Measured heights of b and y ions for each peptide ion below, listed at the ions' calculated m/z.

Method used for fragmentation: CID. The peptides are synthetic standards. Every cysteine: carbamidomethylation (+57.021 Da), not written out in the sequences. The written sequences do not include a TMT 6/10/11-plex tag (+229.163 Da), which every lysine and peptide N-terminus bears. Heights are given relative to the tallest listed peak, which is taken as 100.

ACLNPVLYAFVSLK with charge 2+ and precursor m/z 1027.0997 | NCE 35
301.2073 ... 7% [b1+]
376.2757 ... 71% [y1+]
461.2380 ... 25% [b2+]
489.3598 ... 34% [y2+]
528.8182 ... 5% [y7++]
574.3220 ... 23% [b3+]
576.3918 ... 54% [y3+]
585.3602 ... 70% [y8++]
634.8944 ... 7% [y9++]
675.4603 ... 21% [y4+]
683.4208 ... 9% [y10++]
688.3650 ... 93% [b4+]
740.4423 ... 4% [y11++]
785.4177 ... 20% [b5+]
822.5287 ... 46% [y5+]
884.4861 ... 41% [b6+]
893.5658 ... 55% [y6+]
997.5702 ... 66% [b7+]
1056.6292 ... 55% [y7+]
1160.6335 ... 48% [b8+]
1169.7131 ... 55% [y8+]
1231.6707 ... 41% [b9+]
1268.7816 ... 12% [y9+]
1365.8344 ... 100% [y10+]
1378.7390 ... 30% [b10+]
1477.8075 ... 36% [b11+]
1479.8773 ... 25% [y11+]
1564.8395 ... 21% [b12+]
1592.9613 ... 9% [y12+]
1677.9236 ... 14% [b13+]
1752.9919 ... 14% [y13+]

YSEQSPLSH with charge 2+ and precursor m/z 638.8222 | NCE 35
243.1088 ... 8% [y2+]
356.1928 ... 2% [y3+]
609.3082 ... 2% [b3+]
737.3668 ... 1% [b4+]
824.3987 ... 2% [b5+]
921.4515 ... 12% [b6+]
1034.5356 ... 22% [b7+]
1121.5676 ... 100% [b8+]

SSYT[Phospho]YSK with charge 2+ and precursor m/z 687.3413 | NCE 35
317.2022 ... 6% [b1+]
376.2757 ... 41% [y1+]
404.2343 ... 4% [b2+]
463.3078 ... 24% [y2+]
485.7278 ... 3% [y5++]
529.2439 ... 3% [y6++]
567.2976 ... 15% [b3+]
626.3711 ... 100% [y3+]
748.3116 ... 4% [b4+]
807.3851 ... 3% [y4+]
911.3749 ... 3% [b5+]
970.4484 ... 4% [y5+]
998.4070 ... 4% [b6+]
1057.4805 ... 6% [y6+]

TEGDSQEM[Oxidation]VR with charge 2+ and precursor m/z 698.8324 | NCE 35
274.1874 ... 3% [y2+]
331.2179 ... 7% [b1+]
421.2228 ... 10% [y3+]
440.6951 ... 1% [y7++]
460.2605 ... 24% [b2+]
469.2058 ... 3% [y8++]
517.2819 ... 1% [b3+]
533.7271 ... 4% [y9++]
550.2654 ... 2% [y4+]
632.3089 ... 100% [b4+]
678.3239 ... 5% [y5+]
719.3409 ... 5% [b5+]
765.3560 ... 59% [y6+]
847.3995 ... 9% [b6+]
880.3829 ... 2% [y7+]
937.4044 ... 15% [y8+]
976.4421 ... 24% [b7+]
1066.4470 ... 4% [y9+]
1123.4775 ... 7% [b8+]
1222.5459 ... 8% [b9+]